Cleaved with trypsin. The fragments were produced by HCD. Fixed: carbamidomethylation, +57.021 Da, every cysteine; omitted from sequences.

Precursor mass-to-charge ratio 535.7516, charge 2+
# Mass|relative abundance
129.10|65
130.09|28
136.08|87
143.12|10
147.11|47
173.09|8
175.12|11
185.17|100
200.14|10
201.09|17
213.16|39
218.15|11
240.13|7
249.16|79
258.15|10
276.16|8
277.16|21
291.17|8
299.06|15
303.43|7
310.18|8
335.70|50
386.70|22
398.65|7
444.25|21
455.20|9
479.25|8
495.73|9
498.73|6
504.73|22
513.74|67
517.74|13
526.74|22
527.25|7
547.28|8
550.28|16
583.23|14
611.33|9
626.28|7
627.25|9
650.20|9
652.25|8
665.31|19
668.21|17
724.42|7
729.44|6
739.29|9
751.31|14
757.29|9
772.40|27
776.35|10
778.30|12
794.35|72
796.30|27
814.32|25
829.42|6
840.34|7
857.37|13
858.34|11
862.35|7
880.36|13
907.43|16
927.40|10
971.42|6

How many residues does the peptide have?
It has 10 residues.

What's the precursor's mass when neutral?
1069.489 Da. Working: subtract the proton mass 1.00728 from the m/z, then multiply by 2.

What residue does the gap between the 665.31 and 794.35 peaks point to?
The gap comes to 129.04. The residue that fits is glutamate (E), residue mass 129.04.

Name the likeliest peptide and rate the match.
YLEDASTSGK (99%)

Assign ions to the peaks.
y1-18	129.10
y1-17	130.09
imm Y	136.08
y1	147.11
a2	249.16
b2	277.16
y3	291.17
y5	479.25
precursor-18(2+)	526.74
y6	550.28
y7	665.31
y8-18	776.35
y8	794.35
y9	907.43

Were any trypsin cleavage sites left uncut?
No site was missed.